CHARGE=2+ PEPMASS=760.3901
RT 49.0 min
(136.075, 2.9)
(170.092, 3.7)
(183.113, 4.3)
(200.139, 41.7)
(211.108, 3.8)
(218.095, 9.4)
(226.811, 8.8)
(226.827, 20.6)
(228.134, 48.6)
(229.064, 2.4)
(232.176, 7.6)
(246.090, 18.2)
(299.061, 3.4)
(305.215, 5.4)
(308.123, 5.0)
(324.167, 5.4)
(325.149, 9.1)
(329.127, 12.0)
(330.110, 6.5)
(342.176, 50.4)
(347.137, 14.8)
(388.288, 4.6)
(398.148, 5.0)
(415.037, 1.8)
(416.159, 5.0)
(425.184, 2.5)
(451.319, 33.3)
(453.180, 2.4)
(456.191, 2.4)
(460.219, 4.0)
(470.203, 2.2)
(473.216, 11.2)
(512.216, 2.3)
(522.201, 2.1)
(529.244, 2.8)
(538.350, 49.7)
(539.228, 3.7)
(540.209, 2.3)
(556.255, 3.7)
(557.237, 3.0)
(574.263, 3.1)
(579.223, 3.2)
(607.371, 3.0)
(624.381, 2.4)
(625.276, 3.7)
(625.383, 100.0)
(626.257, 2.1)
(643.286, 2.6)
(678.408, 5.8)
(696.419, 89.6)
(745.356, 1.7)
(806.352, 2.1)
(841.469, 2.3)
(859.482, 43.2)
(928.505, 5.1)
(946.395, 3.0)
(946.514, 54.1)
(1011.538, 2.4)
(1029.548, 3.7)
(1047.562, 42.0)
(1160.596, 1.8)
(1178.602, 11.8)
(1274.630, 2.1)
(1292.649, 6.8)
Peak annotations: 451.319 is y1+ +K[+304.2071], 538.350 is y2+ +S, 625.383 is y3+ +S, 696.419 is y4+ +A, 859.482 is y5+ +Y, 946.514 is y6+ +S, 1047.562 is y7+ +T, 1178.602 is y8+ +M, 1292.649 is y9+ +N, 228.134 is b2+ +NI, 342.176 is b3+ +N, 473.216 is b4+ +M, 574.263 is b5+ +T, 607.371 is y3-H2O+, 678.408 is y4-H2O+, 841.469 is y5-H2O+, 928.505 is y6-H2O+, 1029.548 is y7-H2O+, 1160.596 is y8-H2O+, 1274.630 is y9-H2O+, 211.108 is b2-NH3+, 324.167 is b3-H2O+, 325.149 is b3-NH3+, 456.191 is b4-NH3+, 556.255 is b5-H2O+, 557.237 is b5-NH3+, 643.286 is b6-H2O+, 806.352 is b7-H2O+, 200.139 is a2+, 218.095 is int(NM-CO), 246.090 is int(NM), 329.127 is int(NMT-H2O), 347.137 is int(NMT), 460.219 is int(INMT), 136.075 is imm(Y), 305.215 is cleaved tag
Candidate sequences:
* NINMTSYASSK[+304.2071] | very strong, 99%
PTMs: a TMTpro tag on K11 | Formula: C58[13C]7H107N15[15N]2O22S | Theoretical neutral mass: 1518.7673 Da | Precursor mass error: -1.1 ppm | Cleavages seen: 9 of 10 | Measured neutral mass: 1518.766 Da

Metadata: The proteins had been digested by trypsin. Spectra from Orbitrap Fusion Lumos.